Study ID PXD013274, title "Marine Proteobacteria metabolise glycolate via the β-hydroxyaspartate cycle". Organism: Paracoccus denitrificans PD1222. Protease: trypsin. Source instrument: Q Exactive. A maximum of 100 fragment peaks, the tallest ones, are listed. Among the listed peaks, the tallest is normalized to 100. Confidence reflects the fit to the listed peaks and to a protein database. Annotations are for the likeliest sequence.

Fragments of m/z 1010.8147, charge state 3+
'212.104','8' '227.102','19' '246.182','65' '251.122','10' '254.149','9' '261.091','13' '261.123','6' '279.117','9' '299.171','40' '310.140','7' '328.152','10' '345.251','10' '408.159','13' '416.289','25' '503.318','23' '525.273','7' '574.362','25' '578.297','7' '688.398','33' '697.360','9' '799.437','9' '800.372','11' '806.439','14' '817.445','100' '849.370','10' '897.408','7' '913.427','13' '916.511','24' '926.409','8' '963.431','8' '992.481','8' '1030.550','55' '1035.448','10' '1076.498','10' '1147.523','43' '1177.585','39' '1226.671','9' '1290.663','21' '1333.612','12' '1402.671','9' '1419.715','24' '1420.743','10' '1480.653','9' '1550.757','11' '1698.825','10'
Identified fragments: y2 +VK 246.182, y3 +V 345.251, y4 +A 416.289, y5 +S 503.318, y6 +A 574.362, y7 +N 688.398, y8 +E 817.445, y9 +V 916.511, y10 +N 1030.550, y11 +M(+15.99) 1177.585, y12 +L 1290.663, y13 +E 1419.715, y14 +M 1550.757, b3 +LAN 299.171, b5 +PE 525.273, b7 +TA 697.360, b9 +SE 913.427, b10 +Y 1076.498, b11 +A 1147.523, b12 +W 1333.612, b13 +F 1480.653, y8-18 799.437, y12-64 1226.671, y13-17 1402.671, internal NP 212.104, internal PE 227.102, internal FM-28 251.122, internal ME 261.091, internal FM 279.117, internal PET-18 310.140, internal PET 328.152, internal FME 408.159
Candidate: LANPETASEYAWFMELM(+15.99)NVENASAVVK (confidence 0.99)
Molecular formula: C134H204N32O44S2
Calculated monoisotopic mass: 3029.4151 Da
Bond coverage: 20 of 26
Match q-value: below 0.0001
Residues the ladder does not order: L1-N3, P4-E5, T6-A7, S8-E9, V26-K27